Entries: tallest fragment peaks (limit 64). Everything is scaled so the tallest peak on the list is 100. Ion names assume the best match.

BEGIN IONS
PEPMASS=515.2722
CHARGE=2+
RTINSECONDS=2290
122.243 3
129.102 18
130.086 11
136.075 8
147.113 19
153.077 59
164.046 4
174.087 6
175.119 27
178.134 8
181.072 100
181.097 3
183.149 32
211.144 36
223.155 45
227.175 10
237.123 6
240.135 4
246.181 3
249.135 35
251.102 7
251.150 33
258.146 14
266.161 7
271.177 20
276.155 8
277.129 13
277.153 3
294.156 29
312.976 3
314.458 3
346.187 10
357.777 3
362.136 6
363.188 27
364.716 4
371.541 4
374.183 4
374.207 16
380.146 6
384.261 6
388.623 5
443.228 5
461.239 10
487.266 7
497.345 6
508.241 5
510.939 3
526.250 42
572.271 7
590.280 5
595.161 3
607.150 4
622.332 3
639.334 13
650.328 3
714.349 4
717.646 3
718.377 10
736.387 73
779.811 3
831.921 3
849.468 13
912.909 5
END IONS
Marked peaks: {"129.102": "y(1)-H2O", "130.086": "y(1)-NH3", "136.075": "imm Y", "147.113": "y(1)", "153.077": "a(1)", "181.072": "b(1)", "183.149": "int. LP-CO", "211.144": "int. LP", "251.102": "int. YS", "258.146": "y(2)-H2O", "266.161": "a(2)", "276.155": "y(2)", "277.153": "int. IY", "294.156": "b(2)", "362.136": "int. YSE-H2O", "363.188": "y(3)", "374.207": "int. PIY", "380.146": "int. YSE", "461.239": "int. PIYS", "508.241": "y(4)-H2O", "526.250": "y(4)", "590.280": "int. PIYSE", "639.334": "y(5)", "718.377": "y(6)-H2O", "736.387": "y(6)", "849.468": "y(7)"}
Proposed sequence: [Carbamyl]-HLPIYSEK
How sure: 99%
PTMs: carbamylation on the N-terminus | Chemical formula: C47H72N12O14 | Calculated monoisotopic mass: 1028.5291 Da | Mass error: +0.7 ppm | Intensity explained: 64% | Protein's organism: Homo sapiens

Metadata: Source organism: Homo sapiens. Conditions of this sample: clinical group: histologically normal; time: adult; material: esophagus; extract: basic reversed-phase peptide fractionation; method: basic reversed-phase fractionation, LTQ Orbitrap Elite; fraction: 05. Digestion of the proteins employed trypsin. Fragmentation technique: HCD.